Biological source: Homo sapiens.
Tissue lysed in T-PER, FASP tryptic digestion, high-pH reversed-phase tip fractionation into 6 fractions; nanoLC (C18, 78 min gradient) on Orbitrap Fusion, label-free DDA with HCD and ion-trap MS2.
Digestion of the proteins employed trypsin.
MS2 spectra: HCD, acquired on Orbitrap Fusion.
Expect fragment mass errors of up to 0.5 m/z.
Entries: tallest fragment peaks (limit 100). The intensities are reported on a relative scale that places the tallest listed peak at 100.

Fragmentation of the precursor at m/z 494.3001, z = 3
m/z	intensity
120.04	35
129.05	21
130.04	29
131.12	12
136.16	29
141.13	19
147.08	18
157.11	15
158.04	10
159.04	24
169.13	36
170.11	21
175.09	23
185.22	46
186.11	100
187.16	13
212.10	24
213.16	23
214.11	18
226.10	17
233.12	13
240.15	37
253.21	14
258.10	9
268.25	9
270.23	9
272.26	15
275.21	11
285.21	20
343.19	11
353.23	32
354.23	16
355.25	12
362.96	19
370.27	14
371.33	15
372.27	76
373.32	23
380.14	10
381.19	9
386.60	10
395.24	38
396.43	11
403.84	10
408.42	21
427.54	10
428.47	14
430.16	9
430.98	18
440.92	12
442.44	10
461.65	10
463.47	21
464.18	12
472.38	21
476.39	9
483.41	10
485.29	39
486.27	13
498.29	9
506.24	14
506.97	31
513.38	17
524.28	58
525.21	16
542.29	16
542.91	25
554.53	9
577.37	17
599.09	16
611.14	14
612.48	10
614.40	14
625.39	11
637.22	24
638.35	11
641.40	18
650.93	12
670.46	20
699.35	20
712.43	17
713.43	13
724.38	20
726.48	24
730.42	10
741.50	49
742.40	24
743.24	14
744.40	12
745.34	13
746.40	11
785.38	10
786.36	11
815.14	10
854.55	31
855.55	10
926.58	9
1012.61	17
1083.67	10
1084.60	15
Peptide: ANVIASALAK(cam)IPQK
Reliability: 90%
Other candidates: none
Formula: C66H117N19O19 | Theoretical neutral mass: 1479.8773 Da | Precursor mass error: +0.8 ppm | Bond coverage: 12 of 13 | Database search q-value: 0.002 | Protein's organism: Homo sapiens | Measured neutral mass: 1479.878 Da
Identified fragments: y1 147.08, b2 186.11, y2 275.21, b3 285.21, y3 372.27, y3 13C 373.32, y8^2 463.47, y4 485.29, y4 13C 486.27, y9^2 506.97, y10^2 542.29, y11^2 599.09, y5 670.46, y6 741.50, y6 13C 742.40, y7 854.55, y7 13C 855.55, y9 1012.61, y10 1083.67